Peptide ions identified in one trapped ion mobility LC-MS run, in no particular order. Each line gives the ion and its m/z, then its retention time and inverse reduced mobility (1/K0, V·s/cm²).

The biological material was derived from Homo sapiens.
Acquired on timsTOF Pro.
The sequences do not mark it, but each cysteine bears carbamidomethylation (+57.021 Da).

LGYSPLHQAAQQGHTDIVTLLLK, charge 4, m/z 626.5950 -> 1/K0 0.887, RT 74.4 min
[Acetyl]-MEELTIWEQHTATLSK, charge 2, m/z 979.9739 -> 1/K0 1.220, RT 88.1 min
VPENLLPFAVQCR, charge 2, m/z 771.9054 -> 1/K0 1.027, RT 73.2 min
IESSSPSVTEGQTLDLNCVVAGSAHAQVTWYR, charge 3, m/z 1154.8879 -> 1/K0 1.131, RT 76.1 min
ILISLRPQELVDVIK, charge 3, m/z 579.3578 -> 1/K0 0.867, RT 84.6 min
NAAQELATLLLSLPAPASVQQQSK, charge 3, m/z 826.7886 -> 1/K0 0.970, RT 106.7 min
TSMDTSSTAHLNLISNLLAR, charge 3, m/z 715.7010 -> 1/K0 0.912, RT 78.4 min
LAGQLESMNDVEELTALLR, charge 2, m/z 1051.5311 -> 1/K0 1.213, RT 100.7 min
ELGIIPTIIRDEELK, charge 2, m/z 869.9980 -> 1/K0 1.158, RT 79.7 min
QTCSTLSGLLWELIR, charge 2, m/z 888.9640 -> 1/K0 1.093, RT 105.6 min
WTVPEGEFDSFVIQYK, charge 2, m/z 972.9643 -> 1/K0 1.173, RT 88.8 min
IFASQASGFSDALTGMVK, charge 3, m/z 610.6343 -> 1/K0 0.893, RT 77.8 min
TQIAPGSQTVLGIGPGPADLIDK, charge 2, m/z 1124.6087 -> 1/K0 1.274, RT 80.0 min
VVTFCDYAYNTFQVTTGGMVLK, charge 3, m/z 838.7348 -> 1/K0 1.063, RT 94.4 min
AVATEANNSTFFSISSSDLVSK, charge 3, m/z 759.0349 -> 1/K0 1.021, RT 73.6 min
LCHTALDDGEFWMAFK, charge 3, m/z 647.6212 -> 1/K0 0.874, RT 79.2 min
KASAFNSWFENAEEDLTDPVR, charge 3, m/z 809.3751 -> 1/K0 0.952, RT 84.9 min
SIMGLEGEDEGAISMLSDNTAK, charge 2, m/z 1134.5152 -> 1/K0 1.247, RT 79.2 min
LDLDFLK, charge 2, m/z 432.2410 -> 1/K0 0.800, RT 72.9 min
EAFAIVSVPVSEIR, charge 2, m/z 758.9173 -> 1/K0 1.044, RT 78.2 min
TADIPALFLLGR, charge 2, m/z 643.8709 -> 1/K0 0.944, RT 92.9 min
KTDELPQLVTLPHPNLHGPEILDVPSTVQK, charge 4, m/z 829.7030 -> 1/K0 1.015, RT 78.5 min
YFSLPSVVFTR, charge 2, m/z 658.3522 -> 1/K0 0.965, RT 82.4 min
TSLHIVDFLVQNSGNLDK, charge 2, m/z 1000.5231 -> 1/K0 1.190, RT 79.6 min
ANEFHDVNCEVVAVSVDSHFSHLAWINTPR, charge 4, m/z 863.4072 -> 1/K0 1.051, RT 77.6 min
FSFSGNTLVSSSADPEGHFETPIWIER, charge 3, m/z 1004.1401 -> 1/K0 1.042, RT 86.6 min
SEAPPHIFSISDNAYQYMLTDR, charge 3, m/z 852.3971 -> 1/K0 0.988, RT 79.5 min
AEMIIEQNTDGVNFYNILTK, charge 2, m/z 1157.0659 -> 1/K0 1.279, RT 89.4 min
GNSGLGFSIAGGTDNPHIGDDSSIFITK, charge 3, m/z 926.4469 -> 1/K0 1.022, RT 77.3 min
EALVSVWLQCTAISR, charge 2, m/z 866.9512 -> 1/K0 1.107, RT 84.2 min
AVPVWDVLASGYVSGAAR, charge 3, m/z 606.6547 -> 1/K0 0.942, RT 88.8 min
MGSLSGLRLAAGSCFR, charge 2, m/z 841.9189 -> 1/K0 1.052, RT 84.0 min
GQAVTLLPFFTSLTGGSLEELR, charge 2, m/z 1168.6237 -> 1/K0 1.273, RT 107.9 min
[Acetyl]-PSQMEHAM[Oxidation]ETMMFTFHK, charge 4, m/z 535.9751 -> 1/K0 0.825, RT 77.0 min
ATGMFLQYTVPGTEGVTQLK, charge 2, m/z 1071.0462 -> 1/K0 1.234, RT 79.5 min
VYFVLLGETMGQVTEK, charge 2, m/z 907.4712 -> 1/K0 1.132, RT 88.1 min
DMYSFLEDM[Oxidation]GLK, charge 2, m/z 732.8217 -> 1/K0 1.004, RT 79.5 min
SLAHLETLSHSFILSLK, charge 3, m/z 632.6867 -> 1/K0 0.899, RT 75.4 min
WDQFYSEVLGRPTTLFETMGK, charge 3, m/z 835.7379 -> 1/K0 0.962, RT 91.3 min
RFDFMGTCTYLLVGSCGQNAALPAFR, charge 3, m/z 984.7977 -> 1/K0 1.037, RT 91.5 min
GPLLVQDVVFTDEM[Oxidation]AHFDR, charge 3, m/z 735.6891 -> 1/K0 0.965, RT 76.6 min
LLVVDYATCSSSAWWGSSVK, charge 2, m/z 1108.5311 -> 1/K0 1.218, RT 85.2 min
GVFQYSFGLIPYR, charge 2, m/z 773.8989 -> 1/K0 1.053, RT 88.1 min
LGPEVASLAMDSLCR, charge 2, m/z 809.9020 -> 1/K0 1.040, RT 74.7 min
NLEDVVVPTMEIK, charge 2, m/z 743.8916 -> 1/K0 1.030, RT 73.1 min
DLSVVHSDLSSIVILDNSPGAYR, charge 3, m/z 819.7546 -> 1/K0 0.961, RT 85.6 min
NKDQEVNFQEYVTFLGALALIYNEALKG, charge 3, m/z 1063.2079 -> 1/K0 1.098, RT 114.1 min
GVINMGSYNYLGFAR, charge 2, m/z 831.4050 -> 1/K0 1.071, RT 77.0 min
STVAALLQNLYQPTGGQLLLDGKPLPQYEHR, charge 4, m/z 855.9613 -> 1/K0 1.043, RT 91.1 min
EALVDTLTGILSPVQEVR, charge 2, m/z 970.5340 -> 1/K0 1.159, RT 98.2 min
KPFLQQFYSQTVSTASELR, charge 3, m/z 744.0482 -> 1/K0 0.950, RT 76.3 min
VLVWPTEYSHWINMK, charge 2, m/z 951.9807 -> 1/K0 1.217, RT 80.9 min
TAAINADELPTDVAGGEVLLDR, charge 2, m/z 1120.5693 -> 1/K0 1.237, RT 79.6 min
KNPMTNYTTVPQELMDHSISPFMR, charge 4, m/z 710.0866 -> 1/K0 0.952, RT 80.4 min
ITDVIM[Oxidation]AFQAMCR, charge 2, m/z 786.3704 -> 1/K0 1.032, RT 76.7 min
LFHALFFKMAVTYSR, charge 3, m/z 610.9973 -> 1/K0 0.920, RT 73.4 min
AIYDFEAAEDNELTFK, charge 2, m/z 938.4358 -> 1/K0 1.102, RT 75.7 min
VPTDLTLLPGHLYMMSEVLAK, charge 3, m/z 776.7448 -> 1/K0 0.925, RT 96.7 min